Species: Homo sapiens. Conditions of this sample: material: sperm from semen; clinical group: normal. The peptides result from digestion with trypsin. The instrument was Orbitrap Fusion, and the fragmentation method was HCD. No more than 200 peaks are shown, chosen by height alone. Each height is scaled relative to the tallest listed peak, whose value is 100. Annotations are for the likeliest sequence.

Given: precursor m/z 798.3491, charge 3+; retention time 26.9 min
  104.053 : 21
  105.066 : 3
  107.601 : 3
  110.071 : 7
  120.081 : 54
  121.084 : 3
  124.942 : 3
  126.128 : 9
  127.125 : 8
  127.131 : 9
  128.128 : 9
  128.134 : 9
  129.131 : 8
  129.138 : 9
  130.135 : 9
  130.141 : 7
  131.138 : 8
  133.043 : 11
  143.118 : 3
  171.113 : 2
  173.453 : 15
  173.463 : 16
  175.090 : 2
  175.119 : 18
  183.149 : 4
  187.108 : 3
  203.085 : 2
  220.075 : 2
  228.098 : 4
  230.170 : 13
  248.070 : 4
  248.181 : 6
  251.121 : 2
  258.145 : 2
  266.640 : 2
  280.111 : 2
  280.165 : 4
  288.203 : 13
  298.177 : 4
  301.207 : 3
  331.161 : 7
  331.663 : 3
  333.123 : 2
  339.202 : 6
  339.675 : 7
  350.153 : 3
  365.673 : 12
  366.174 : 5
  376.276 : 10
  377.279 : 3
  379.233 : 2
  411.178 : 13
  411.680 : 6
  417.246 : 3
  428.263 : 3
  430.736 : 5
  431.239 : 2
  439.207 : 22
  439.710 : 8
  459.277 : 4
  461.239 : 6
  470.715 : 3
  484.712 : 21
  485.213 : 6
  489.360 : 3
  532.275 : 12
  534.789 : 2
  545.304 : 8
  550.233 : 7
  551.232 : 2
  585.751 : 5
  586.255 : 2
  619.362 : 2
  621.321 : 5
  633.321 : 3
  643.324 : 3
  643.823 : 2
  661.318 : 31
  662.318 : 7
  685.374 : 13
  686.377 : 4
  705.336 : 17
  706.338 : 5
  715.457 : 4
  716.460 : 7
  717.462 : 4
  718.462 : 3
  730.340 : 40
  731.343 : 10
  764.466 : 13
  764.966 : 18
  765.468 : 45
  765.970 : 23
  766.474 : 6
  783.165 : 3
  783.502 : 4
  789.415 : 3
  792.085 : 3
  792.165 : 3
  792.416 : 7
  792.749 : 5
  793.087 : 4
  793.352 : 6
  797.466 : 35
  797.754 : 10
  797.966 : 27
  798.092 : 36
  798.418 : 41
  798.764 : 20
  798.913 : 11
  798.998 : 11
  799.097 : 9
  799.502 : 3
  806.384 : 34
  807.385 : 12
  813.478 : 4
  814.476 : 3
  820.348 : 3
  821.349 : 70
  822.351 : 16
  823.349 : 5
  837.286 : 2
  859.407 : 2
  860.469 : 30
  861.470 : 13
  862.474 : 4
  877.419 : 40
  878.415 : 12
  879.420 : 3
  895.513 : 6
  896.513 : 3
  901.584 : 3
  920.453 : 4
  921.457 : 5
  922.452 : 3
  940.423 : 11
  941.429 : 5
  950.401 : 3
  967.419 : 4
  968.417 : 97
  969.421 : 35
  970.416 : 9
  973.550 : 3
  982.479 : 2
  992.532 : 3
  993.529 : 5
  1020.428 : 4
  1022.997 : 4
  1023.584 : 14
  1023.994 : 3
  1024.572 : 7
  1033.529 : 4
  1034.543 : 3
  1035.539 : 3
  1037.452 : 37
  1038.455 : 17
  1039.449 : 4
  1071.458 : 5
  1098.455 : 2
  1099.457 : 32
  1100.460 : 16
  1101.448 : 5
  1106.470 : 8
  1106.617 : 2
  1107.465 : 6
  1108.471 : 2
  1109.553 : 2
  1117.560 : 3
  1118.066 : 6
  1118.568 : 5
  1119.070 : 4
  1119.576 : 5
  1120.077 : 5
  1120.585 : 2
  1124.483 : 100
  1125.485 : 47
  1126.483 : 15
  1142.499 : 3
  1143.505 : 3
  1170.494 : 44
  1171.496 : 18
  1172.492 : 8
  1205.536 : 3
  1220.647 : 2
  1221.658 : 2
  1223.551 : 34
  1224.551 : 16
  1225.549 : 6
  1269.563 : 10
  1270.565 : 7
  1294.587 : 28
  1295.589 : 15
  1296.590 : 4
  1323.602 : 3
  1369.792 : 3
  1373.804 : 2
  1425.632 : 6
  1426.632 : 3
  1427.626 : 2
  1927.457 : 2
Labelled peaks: M immonium = 104.053, F immonium = 120.081, F immonium isotope = 121.084, tag reporter = 126.128, tag reporter = 127.125, tag reporter = 127.131, tag reporter = 128.128, tag reporter = 128.134, tag reporter = 129.131, tag reporter = 129.138, tag reporter = 130.135, tag reporter = 130.141, tag reporter = 131.138, C(cam) immonium = 133.043, int AV-CO = 143.118, int AV = 171.113, int MA-CO = 175.090, y_1+ = 175.119, int VS = 187.108, int MA = 203.085, int SC(cam)-CO = 220.075, cleaved tag = 230.170, int SC(cam) = 248.070, int AVS = 258.145, y_2+ = 288.203, b_1+ = 301.207, int C(cam)AT = 333.123, int FMA = 350.153, y_3+ = 417.246, b_2+ = 461.239, b_3+ = 532.275, y_4+ = 545.304, a_4+ = 633.321, b_4+ = 661.318, b_4+ isotope = 662.318, y_5+ = 705.336, y_5+ isotope = 706.338, a_5+ = 793.352, y_6+ = 806.384, y_6+ isotope = 807.385, b_5+ = 821.349, b_5+ isotope = 822.351, b_5+ 2nd isotope = 823.349, y_7-H2O+ = 859.407, y_7+ = 877.419, y_7+ isotope = 878.415, y_7+ 2nd isotope = 879.420, a_6+ = 940.423, a_6+ isotope = 941.429, b_6-H2O+ = 950.401, b_6+ = 968.417, b_6+ isotope = 969.421, y_8-NH3+ = 1020.428, y_8+ = 1037.452, y_8+ isotope = 1038.455, a_7+ = 1071.458, b_7+ = 1099.457, b_7+ isotope = 1100.460, y_9-H2O+ = 1106.470, y_9-H2O+ isotope = 1107.465, y_9-H2O+ 2nd isotope = 1108.471, y_9+ = 1124.483, y_9+ isotope = 1125.485, y_9+ 2nd isotope = 1126.483, a_8+ = 1142.499, a_8+ isotope = 1143.505, b_8+ = 1170.494, b_8+ isotope = 1171.496, b_8+ 2nd isotope = 1172.492, y_10-H2O+ = 1205.536, y_10+ = 1223.551, y_10+ isotope = 1224.551, y_10+ 2nd isotope = 1225.549, b_9+ = 1269.563, b_9+ isotope = 1270.565, y_11+ = 1294.587, y_11+ isotope = 1295.589, y_11+ 2nd isotope = 1296.590, y_12+ = 1425.632, y_12+ isotope = 1426.632, y_12+ 2nd isotope = 1427.626
Sequences that fit:
- (tmt)-AC(cam)AEC(cam)FMAVSC(cam)ATC(cam)QEIR (99%)
Elemental formula: C93[13C]4H158N27[15N]O32S5
Calculated mass: 2392.0305 Da
Error: -2.1 ppm
Bonds covered: 17 of 17
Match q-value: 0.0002
From protein: Serine/threonine-protein phosphatase 4 regulatory subunit 1 (PPP4R1, Q8TF05)
Location: 271-288